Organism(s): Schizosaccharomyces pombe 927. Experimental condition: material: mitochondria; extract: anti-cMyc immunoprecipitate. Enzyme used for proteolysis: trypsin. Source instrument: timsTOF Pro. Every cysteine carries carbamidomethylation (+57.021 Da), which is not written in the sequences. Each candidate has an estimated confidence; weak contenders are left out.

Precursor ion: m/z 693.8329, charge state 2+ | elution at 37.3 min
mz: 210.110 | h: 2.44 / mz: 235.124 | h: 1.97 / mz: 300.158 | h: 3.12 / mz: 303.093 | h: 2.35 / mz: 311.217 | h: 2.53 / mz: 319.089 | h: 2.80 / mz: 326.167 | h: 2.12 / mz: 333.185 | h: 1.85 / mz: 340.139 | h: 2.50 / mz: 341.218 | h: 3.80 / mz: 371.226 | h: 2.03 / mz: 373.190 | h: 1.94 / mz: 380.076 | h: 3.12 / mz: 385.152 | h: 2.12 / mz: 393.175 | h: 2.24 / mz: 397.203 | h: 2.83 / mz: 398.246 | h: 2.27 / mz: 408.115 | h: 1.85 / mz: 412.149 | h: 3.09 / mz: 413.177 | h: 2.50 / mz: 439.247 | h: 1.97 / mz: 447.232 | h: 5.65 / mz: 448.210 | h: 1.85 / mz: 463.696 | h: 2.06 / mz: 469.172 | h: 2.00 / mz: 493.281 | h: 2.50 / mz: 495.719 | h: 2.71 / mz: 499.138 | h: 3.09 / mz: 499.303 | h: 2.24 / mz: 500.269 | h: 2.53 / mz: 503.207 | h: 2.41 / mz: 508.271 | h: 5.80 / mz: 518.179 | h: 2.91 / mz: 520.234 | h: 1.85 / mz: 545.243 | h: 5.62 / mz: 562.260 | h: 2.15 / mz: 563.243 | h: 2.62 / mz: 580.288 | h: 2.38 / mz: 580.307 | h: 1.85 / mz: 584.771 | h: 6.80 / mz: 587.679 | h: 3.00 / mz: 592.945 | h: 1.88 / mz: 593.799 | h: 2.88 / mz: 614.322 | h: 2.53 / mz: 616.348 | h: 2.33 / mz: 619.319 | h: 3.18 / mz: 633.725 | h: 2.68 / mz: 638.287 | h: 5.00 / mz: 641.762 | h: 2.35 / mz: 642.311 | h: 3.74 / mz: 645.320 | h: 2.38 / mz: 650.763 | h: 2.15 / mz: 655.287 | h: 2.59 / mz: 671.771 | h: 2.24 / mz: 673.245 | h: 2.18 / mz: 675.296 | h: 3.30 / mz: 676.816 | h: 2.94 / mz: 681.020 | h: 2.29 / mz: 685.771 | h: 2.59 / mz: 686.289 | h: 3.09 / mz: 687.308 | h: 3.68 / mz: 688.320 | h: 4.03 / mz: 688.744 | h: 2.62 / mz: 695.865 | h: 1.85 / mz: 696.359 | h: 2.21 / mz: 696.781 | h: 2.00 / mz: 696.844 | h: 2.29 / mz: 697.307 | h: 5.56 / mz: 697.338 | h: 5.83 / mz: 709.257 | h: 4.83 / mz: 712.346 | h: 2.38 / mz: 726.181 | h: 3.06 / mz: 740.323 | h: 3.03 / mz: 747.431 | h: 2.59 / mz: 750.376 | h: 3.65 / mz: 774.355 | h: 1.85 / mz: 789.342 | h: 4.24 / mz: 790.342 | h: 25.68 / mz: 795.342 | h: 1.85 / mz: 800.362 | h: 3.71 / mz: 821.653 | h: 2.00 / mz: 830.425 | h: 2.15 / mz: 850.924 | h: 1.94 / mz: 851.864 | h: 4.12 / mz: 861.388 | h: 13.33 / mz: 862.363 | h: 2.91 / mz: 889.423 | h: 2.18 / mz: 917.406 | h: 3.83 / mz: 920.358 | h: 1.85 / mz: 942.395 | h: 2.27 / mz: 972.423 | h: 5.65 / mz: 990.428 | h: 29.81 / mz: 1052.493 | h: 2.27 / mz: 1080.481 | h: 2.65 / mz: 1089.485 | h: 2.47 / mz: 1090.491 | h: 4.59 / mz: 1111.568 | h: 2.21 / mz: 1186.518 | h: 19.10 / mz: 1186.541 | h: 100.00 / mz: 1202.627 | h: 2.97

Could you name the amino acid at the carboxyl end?
R, arginine.

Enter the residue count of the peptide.
Its length is 13 residues.

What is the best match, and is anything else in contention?
SLPVEANNDNSAR
Reliability: 99%
Runners-up: none in contention

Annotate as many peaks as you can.
| m/z | ion |
|---|---|
| 300.158 | int. VEA |
| 333.185 | y3 |
| 447.232 | y4 |
| 495.719 | y9^2 |
| 508.271 | b5-H2O |
| 545.243 | y10^2 |
| 562.260 | y5 |
| 584.771 | y11-H2O^2 |
| 790.342 | y7 |
| 861.388 | y8 |
| 972.423 | y9-H2O |
| 990.428 | y9 |
| 1089.485 | y10 |
| 1186.541 | y11 |

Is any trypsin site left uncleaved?
Missed cleavages: none.

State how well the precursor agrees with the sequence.
Error -1.6 ppm vs. calculated m/z 693.8340.

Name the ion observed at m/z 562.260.
That's y5 at m/z 562.260, in other words the last 5 residues (DNSAR), charge 1+.